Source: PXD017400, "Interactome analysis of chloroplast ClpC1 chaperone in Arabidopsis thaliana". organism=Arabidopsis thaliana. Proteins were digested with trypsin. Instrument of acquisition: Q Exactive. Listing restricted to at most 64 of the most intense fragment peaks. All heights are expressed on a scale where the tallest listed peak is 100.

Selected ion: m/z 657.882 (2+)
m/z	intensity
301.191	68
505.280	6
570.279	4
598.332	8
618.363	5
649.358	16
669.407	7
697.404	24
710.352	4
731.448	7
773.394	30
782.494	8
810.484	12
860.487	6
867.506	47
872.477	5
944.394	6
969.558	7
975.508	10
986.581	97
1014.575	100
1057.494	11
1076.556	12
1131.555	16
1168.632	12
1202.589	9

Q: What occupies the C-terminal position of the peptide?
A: Lysine, symbol K.

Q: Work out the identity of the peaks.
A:
  301.191 y(3)
  505.280 y(5)
  598.332 b(6)
  618.363 y(6)
  669.407 a(7)
  697.404 b(7)
  782.494 a(8)
  810.484 b(8)
  867.506 b(9)
  986.581 a(10)
  1014.575 b(10)

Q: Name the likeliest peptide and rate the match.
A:
#1 RGDIVGVIGFPGK	0.99

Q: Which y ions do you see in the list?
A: y3, y5 and y6.

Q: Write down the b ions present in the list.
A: b6, b7, b8, b9 and b10.

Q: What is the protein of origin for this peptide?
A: Lysine--tRNA ligase, cytoplasmic (At3g11710, Q9ZPI1), residues 193 to 205; the same sequence is also encoded elsewhere (other genes: 1).